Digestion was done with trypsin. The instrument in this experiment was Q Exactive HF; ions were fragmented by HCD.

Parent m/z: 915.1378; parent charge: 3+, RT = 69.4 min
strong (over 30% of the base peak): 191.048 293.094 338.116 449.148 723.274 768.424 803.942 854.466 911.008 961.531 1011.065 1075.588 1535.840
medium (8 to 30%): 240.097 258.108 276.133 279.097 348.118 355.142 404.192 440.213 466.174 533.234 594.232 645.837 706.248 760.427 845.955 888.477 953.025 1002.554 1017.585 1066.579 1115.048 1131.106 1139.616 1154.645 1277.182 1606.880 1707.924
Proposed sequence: [+43.0058]-M[+15.9949]FQQEVTITAPNGLHTRPAAQFVK [0.90]
Molecular formula: C121H191N35O36S | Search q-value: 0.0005 | Measured neutral mass: 2742.392 Da
Peak assignments: 760.427 [y7+] | 1017.585 [y9+] | 1154.645 [y10+] | 1535.840 [y14+] | 768.424 [y14++] | 1606.880 [y15+] | 803.942 [y15++] | 1707.924 [y16+] | 854.466 [y16++] | 911.008 [y17++] | 961.531 [y18++] | 1011.065 [y19++] | 1075.588 [y20++] | 1139.616 [y21++] | 1277.182 [y23++] | 191.048 [b1+] | 338.116 [b2+] | 466.174 [b3+] | 594.232 [b4+] | 723.274 [b5+] | 845.955 [y16-NH3++] | 953.025 [y18-NH3++] | 1002.554 [y19-NH3++] | 1066.579 [y20-H2O++] | 1131.106 [y21-NH3++] | 449.148 [b3-NH3+] | 706.248 [b5-NH3+] | 240.097 [int. QE-H2O] | 258.108 [int. QE] | 276.133 [int. FQ] | 404.192 [int. FQQ] | 533.234 [int. FQQE]